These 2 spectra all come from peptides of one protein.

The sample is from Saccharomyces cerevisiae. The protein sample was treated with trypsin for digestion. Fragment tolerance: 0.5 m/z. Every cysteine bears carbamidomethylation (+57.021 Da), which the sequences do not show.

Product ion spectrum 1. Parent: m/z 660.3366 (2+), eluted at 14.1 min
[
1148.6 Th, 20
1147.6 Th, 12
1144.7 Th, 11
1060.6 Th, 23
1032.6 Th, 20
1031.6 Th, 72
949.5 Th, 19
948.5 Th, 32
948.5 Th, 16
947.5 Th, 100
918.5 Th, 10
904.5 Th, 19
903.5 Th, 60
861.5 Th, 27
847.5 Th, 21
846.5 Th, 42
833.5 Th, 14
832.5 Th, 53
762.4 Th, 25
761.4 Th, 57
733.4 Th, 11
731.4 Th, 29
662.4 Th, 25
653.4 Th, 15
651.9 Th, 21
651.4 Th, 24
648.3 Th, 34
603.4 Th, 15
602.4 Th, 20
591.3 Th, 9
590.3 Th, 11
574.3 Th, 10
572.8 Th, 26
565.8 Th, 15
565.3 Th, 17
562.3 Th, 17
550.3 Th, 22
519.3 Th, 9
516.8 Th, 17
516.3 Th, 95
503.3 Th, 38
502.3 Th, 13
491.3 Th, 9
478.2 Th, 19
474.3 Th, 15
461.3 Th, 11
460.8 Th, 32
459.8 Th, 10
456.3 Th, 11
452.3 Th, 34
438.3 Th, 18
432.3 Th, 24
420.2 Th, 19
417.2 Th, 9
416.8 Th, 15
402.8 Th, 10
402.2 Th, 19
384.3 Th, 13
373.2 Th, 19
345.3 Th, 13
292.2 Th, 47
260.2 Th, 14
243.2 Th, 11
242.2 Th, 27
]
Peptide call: TASITDEVAGEVK, 0.99
Ion assignments: 242.2 [b3-H2O], 260.2 [b3], 345.3 [a4], 373.2 [b4], 432.3 [y4], 456.3 [b5-H2O], 474.3 [b5], 503.3 [y5], 574.3 [y11 2+], 602.4 [y6], 651.4 [precursor-H2O 2+], 731.4 [y7], 846.5 [y8], 847.5 [y8 iso1], 947.5 [y9], 948.5 [y9 iso1], 1060.6 [y10], 1147.6 [y11]

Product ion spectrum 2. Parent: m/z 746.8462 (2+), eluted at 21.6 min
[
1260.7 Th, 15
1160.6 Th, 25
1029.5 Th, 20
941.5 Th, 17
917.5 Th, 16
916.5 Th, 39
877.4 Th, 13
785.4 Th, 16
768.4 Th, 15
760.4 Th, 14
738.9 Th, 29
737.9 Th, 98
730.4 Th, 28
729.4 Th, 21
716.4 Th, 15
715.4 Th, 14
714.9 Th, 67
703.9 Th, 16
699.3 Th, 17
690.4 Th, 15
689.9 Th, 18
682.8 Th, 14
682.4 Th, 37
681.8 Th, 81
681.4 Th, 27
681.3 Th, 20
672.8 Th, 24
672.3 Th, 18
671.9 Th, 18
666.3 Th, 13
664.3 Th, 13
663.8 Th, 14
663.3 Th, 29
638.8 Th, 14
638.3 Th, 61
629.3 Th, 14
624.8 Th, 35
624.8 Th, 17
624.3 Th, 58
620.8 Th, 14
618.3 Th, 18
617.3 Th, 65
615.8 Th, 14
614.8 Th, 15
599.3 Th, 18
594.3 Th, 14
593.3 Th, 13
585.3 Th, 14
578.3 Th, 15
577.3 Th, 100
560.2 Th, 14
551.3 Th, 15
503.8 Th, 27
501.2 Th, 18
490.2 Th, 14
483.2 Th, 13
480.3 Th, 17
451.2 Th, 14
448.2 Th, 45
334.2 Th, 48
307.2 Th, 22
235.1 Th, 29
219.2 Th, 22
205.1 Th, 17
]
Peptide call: SM(+15.99)VNEWIHGGFSL, 0.99
Ion assignments: 219.2 [y2], 235.1 [b2], 334.2 [b3], 448.2 [b4], 480.3 [y5], 560.2 [b5-NH3], 577.3 [b5], 578.3 [b5 iso1], 599.3 [y6-H2O], 617.3 [y6], 618.3 [y6 iso1], 730.4 [y7], 737.9 [precursor-H2O 2+], 916.5 [y8], 917.5 [y8 iso1]

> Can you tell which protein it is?
Carboxypeptidase Y (PRC1, P00729).

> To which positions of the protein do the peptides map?
TASITDEVAGEVK (481-493), SMVNEWIHGGFSL (520-532).

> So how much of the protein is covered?
A total of 26 of 532 residues (5%).